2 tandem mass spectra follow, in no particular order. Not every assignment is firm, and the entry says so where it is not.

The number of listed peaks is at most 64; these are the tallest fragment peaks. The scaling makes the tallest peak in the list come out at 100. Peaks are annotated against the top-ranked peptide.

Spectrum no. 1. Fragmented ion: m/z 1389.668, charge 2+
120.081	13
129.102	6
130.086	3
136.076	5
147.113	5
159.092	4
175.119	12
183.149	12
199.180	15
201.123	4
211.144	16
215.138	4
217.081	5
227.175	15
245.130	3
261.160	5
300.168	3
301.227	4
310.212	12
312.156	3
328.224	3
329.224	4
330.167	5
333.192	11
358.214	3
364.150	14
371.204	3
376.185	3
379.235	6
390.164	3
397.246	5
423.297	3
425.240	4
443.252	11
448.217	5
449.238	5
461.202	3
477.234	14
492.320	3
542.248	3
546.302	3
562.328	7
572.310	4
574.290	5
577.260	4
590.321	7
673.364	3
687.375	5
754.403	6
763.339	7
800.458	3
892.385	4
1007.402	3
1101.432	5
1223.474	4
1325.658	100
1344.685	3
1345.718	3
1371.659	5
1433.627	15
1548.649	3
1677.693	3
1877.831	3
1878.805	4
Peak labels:
120.08 F immonium
129.10 y1-H2O
130.09 y1-NH3
147.11 y1
159.09 W immonium
199.18 a2
227.18 b2
310.21 b3-H2O
312.16 ITD-H2O internal
328.22 b3
330.17 ITD internal
333.19 y2
358.21 FPI internal
364.15 TDF internal
397.25 PIVS internal
425.24 b4-H2O
443.25 b4
448.22 y3
461.20 TDFP internal
477.23 ITDF internal
542.25 PLSED internal
562.33 a5
572.31 b5-H2O
577.26 y4
590.32 b5
687.38 b6
763.34 y5
800.46 b7
892.39 y6
1007.40 y7
1223.47 y9
1433.63 y11
1548.65 y12
1677.69 y13
1877.83 y15
Top candidate: LITDFPIVSIEDPLSEDEWEDWK as its M+2 isotope
Assignment confidence: 0.99
Modifications: none
Share of listed intensity explained: 49%
Order not fixed by the main ion series: S9-I10, P13-L14, S15-E16

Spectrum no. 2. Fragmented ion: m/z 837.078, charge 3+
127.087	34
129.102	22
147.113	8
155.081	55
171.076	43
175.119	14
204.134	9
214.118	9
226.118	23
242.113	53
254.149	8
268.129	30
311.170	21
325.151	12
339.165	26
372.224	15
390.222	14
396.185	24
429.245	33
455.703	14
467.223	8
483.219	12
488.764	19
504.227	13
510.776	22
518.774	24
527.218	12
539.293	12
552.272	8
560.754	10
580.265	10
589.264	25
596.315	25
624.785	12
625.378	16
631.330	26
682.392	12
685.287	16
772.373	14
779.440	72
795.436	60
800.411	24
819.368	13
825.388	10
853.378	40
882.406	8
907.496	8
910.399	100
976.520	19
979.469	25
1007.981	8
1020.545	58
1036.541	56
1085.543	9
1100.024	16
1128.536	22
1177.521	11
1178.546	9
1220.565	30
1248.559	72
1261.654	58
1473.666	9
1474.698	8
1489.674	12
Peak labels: nothing assigned
Top candidate: no confident match

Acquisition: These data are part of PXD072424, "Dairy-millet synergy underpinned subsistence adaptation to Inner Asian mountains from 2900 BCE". Palaeoproteomic analysis of archaeological human dental calculus from a long-used mountain cemetery, spanning about 3000 BCE to 1400 CE. It traces dairy consumption, including the milk species, over time alongside isotope evidence for millet consumption. Each run is calculus from one individual, with one individual injected twice. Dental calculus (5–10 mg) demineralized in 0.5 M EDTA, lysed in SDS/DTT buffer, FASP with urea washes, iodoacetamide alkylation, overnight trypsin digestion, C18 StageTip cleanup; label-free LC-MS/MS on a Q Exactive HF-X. Enzymatic digestion was performed using trypsin.